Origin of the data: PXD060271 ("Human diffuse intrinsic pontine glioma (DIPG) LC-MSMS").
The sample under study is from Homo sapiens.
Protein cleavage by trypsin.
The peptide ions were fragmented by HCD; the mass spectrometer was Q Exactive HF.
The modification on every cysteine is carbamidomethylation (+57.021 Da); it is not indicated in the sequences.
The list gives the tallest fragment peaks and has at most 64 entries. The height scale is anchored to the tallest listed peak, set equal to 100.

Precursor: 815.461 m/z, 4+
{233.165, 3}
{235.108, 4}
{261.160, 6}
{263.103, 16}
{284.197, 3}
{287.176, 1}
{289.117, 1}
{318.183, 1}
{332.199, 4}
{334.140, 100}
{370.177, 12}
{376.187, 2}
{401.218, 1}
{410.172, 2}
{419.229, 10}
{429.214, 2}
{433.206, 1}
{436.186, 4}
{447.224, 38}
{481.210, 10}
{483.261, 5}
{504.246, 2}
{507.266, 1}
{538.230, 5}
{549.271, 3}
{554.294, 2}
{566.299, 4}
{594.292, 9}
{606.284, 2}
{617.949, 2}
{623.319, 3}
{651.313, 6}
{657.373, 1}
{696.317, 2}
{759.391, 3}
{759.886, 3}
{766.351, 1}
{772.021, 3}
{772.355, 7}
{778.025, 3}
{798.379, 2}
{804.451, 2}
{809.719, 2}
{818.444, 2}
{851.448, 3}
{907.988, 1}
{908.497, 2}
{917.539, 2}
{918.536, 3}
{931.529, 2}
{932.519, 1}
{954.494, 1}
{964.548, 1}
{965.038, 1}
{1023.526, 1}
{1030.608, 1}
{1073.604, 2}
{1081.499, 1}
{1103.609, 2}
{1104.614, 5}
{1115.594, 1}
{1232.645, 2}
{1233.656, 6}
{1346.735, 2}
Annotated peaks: y_11 (1073.604), y_15++ (759.391), y_17++ +AL (851.448), y_18++ +L (907.988), y_19++ +L (964.548), b_7 (818.444), b_8 +L (931.529), b_9 +V (1030.608), b_7-NH3++ (401.218), y_15++ 13C (759.886), y_18++ 13C (908.497)
Suggested sequence: KDVLFSQLVETALLALGYSHSSAAQAQGIIK
ID confidence: probable
Formula: C147H240N38O45; Theoretical neutral mass: 3257.7660 Da; Explained intensity: 6%; Bond coverage: 8 of 30; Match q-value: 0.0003; Stretches of unproven order: K1-Q7, E10-A12, A15-L16, G17-H20, S21-K31